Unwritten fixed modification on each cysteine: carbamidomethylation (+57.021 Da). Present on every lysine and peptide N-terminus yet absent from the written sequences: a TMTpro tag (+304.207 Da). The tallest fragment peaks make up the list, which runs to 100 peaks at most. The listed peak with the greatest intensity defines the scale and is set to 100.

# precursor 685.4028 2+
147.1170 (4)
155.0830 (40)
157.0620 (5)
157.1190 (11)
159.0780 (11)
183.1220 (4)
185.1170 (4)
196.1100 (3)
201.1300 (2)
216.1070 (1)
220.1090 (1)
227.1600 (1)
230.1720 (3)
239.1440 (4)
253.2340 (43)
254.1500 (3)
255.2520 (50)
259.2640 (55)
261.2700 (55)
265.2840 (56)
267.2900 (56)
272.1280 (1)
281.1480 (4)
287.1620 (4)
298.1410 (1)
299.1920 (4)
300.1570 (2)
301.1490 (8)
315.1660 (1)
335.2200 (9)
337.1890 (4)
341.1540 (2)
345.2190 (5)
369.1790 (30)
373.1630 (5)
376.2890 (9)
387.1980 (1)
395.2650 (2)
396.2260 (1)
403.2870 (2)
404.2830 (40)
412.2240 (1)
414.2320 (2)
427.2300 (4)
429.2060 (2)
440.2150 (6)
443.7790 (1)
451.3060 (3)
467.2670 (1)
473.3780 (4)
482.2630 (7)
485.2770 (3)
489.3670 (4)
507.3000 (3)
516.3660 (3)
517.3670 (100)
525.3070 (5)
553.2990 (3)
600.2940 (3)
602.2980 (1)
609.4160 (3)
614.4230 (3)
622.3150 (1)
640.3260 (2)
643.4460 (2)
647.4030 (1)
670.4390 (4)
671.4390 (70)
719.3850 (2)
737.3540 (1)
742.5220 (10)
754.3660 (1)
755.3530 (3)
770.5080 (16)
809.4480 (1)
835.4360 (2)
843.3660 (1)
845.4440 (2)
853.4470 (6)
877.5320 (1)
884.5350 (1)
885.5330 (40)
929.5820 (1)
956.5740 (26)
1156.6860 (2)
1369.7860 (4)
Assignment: VLPGVDALS[Dehydrated]NV
Est. probability: 40%
Close rivals: anything else, probability 60%
Precursor neutral mass: 1368.791 Da
Explained peaks: y3 +S[Dehydrated]NV (301.1490), y4 +L (414.2320), y5 +A (485.2770), y6 +D (600.2940), y9 +PGV (853.4470), b1 +V (404.2830), b2 +L (517.3670), b3 +P (614.4230), b4 +G (671.4390), b5 +V (770.5080), b6 +D (885.5330), b7 +A (956.5740), y4-H2O (396.2260), y5-H2O (467.2670), y9-H2O (835.4360), a1 (376.2890), a2 (489.3670), a4 (643.4460), internal-PGV (254.1500), internal-DAL (300.1570), internal-PGVD (369.1790), internal-PGVDA (440.2150), internal-PGVDAL (553.2990)

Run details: The sample comes from Cricetulus griseus. Sample details: run type: fraction series; strain: CHO-K1 GS; material: cells; extract: tryptic peptides, high pH reversed-phase fraction; fraction: fraction 3. The peptides result from digestion with trypsin. Run on timsTOF Pro.